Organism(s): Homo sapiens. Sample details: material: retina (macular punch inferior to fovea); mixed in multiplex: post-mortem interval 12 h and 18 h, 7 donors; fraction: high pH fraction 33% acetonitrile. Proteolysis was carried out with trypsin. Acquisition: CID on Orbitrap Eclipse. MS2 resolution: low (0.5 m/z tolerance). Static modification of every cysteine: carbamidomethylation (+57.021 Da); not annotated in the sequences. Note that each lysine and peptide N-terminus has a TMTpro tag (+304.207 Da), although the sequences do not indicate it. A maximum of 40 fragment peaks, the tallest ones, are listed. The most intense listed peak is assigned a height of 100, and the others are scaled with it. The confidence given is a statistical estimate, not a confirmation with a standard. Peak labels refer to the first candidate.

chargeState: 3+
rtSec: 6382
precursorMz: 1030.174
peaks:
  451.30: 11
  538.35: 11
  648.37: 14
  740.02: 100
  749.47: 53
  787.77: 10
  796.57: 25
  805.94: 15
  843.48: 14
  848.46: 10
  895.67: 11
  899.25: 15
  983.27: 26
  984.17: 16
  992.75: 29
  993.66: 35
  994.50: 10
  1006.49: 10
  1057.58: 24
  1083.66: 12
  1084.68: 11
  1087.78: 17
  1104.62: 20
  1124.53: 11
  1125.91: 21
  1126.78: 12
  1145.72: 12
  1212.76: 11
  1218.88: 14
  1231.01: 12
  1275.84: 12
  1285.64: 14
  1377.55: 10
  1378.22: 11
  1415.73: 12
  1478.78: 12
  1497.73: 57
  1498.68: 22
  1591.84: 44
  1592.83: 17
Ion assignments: 648.37 y5, 740.02 b10^2, 749.47 y13^2, 796.57 b11^2, 805.94 y14^2, 843.48 b4, 848.46 y7, 1006.49 y9, 1057.58 b6, 1285.64 b20^2, 1478.78 b10, 1497.73 y13, 1498.68 y13+i, 1591.84 b11, 1592.83 b11+i
Proposed sequence: DYFLTISGNYLPSCFGTSLEALCR, 0.90
PTMs: only the fixed ones; Elemental formula: C132[13C]7H211N31[15N]2O42S2; Cleavages seen: 8 of 23; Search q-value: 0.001; From protein: Inositol polyphosphate 5-phosphatase OCRL (OCRL, Q01968); Taxon: Homo sapiens; Residues whose order the peaks leave open: D1-L4, T5-I6, S7-Y10, P12-F15, G16-T17, S18-L19, A21-R24